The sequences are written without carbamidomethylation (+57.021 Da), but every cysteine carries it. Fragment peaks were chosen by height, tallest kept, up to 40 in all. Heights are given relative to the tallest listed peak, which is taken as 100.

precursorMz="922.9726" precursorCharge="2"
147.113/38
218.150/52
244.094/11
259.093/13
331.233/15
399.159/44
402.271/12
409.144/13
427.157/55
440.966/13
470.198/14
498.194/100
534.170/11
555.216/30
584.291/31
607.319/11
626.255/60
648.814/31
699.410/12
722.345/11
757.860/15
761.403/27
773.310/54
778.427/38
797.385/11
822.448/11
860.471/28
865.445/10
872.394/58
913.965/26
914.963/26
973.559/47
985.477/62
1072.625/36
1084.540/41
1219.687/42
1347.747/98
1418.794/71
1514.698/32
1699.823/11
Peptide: N(+0.98)SSHAGAFVIVTEEAIAK (prob. 99%)
Modifications: deamidation on N1
Formula: C81H129N21O28
Calculated monoisotopic mass: 1843.9316 Da
Bond coverage: 13 of 17
Protein: Alanine--tRNA ligase, cytoplasmic (AARS1, P49588)
Protein's organism: Homo sapiens
Neutral mass: 1843.931 Da
Peak annotations:
498.194: b5
1347.747: y13
1418.794: y14
985.477: b10
626.255: b7
872.394: b9
427.157: b4
218.150: y2
973.559: y9
1219.687: y11
1084.540: b11
147.113: y1
778.427: y15^2
1072.625: y10
1514.698: b15
648.814: b13-H2O^2
584.291: b12-H2O^2
555.216: b6
860.471: y8
761.403: y7
913.965: prec-H2O^2
757.860: b15^2
331.233: y3
470.198: a5
409.144: b4-H2O
259.093: int(EE)
402.271: y4
722.345: b14^2

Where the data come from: The sample originates from Homo sapiens. Recorded for this sample: run type: fraction series; strain: MHCC97H; material: cells; health: hepatocellular carcinoma; method: Q Exactive, data-dependent LC-MS/MS; fraction: fraction 2. Fragmented using HCD.